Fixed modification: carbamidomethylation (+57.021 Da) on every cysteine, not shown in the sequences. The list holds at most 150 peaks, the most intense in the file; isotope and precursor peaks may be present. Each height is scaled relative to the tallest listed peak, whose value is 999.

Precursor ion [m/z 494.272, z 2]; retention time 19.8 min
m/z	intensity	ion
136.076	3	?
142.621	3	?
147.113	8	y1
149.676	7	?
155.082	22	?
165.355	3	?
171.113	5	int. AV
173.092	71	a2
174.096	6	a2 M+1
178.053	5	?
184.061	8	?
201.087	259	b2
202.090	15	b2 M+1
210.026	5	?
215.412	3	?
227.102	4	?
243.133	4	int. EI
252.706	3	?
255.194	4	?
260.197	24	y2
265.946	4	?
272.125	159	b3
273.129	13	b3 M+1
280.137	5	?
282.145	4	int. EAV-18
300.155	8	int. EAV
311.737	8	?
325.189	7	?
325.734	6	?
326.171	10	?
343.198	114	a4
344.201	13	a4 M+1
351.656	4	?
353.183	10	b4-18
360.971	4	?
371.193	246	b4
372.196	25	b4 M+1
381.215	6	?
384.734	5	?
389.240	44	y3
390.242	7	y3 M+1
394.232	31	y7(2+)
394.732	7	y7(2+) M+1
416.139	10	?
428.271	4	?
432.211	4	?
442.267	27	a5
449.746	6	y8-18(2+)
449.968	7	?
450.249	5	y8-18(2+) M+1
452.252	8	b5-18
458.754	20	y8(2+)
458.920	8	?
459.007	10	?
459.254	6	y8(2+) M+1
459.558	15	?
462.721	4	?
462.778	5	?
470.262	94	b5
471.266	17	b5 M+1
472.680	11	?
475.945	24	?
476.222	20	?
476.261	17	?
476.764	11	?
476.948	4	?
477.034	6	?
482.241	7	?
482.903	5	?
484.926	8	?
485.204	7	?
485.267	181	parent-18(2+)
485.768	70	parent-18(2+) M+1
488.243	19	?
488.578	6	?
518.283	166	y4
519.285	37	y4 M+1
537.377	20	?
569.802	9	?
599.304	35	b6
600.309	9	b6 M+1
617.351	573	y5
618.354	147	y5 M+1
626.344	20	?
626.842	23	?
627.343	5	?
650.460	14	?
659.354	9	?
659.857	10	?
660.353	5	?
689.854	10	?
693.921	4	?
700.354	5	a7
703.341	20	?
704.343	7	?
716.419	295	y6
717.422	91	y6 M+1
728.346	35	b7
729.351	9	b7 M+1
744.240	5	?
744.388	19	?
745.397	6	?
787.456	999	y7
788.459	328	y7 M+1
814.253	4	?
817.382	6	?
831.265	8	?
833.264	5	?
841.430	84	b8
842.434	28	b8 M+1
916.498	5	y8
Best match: AEAVVEEIK (0.99)
Mods: none
Formula: C43H74N10O16
Protein match: 3-oxoacyl-[acyl-carrier-protein] reductase FabG (fabG, P0A0H9)
Location: 42-50
Observed mass: 986.529 Da
Order not shown by the fragments: none

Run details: Organism of origin: Staphylococcus aureus. Sample details: strain: USA300 JE2; material: cells; medium: tryptic soy agar with 100 mM MgCl2; time: 24 h growth; extract: streptavidin enrichment of probe-labelled proteins. Digestion protease: trypsin. Mass spectrometer: LTQ Orbitrap. Fragmentation method: CID.